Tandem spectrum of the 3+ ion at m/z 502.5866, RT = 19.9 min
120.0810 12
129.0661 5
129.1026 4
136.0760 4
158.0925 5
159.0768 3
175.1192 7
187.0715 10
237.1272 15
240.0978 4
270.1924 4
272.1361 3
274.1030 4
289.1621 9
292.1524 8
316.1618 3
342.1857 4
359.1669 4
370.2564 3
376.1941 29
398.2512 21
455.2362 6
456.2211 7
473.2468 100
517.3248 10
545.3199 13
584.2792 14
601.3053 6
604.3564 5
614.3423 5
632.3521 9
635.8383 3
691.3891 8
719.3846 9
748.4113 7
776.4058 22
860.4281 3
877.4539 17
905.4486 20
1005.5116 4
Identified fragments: y1+ at 175.1192; y3+ at 289.1621; y4+ at 376.1941; y5+ at 473.2468; y5++ at 237.1272; y6+ at 601.3053; b2+ at 270.1924; b3+ at 398.2512; b4+ at 545.3199; b5+ at 632.3521; b6+ at 719.3846; b7+ at 776.4058; b8+ at 905.4486; y1-NH3+ at 158.0925; y3-NH3+ at 272.1361; y4-NH3+ at 359.1669; y5-H2O+ at 455.2362; y5-NH3+ at 456.2211; y6-NH3+ at 584.2792; y6-H2O++ at 292.1524; b5-H2O+ at 614.3423; a3+ at 370.2564; a4+ at 517.3248; a5+ at 604.3564; a6+ at 691.3891; a7+ at 748.4113; a8+ at 877.4539; internal-GE-CO at 159.0768; internal-GE at 187.0715; internal-SGE at 274.1030; immonium F at 120.0810
First choice: RLQFSSGEQPSGGR (very high, 99%)
Molecular formula: C62H100N22O22 | Theoretical neutral mass: 1504.7383 Da | Intensity explained: 92% | Backbone bonds with an ion: 11 of 13 | Measured neutral mass: 1504.738 Da | Order taken from the database: R1-L2

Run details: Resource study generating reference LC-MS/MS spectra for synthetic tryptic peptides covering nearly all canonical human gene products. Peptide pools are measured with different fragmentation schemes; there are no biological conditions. The sample: run type: standard. Precursor fragmentation: HCD. Material: synthetic peptides.